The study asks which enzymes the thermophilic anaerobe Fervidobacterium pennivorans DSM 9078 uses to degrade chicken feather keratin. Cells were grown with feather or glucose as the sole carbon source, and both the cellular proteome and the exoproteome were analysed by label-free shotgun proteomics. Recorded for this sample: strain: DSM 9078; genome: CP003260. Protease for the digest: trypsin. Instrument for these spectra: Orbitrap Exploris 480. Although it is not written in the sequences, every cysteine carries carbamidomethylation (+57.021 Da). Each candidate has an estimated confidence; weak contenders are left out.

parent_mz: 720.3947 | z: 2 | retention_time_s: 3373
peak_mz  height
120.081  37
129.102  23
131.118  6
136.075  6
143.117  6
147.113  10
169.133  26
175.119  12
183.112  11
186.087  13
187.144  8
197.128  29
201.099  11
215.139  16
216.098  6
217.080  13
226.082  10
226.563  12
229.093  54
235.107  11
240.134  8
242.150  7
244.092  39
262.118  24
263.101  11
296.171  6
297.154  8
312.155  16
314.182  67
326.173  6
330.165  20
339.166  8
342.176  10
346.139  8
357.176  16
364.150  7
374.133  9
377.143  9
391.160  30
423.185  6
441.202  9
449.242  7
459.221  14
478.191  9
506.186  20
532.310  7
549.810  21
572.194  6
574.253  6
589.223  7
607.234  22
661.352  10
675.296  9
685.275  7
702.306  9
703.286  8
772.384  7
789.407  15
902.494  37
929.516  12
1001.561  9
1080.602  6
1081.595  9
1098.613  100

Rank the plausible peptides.
GGGGIPVIQENGTLK
Chance of being right: 0.99

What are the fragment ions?
129.10 -> y1-H2O, 147.11 -> y1, 201.10 -> a4, 229.09 -> b4, 314.18 -> a5, 342.18 -> b5, 532.31 -> y5, 549.81 -> y10^2, 661.35 -> y6, 772.38 -> y7-NH3, 789.41 -> y7, 902.49 -> y8, 1001.56 -> y9, 1080.60 -> y10-H2O, 1081.60 -> y10-NH3, 1098.61 -> y10

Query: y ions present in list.
y1, y5, y6, y7, y8, y9 and y10.

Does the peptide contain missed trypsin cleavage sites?
The peptide contains none.

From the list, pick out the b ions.
b4 and b5.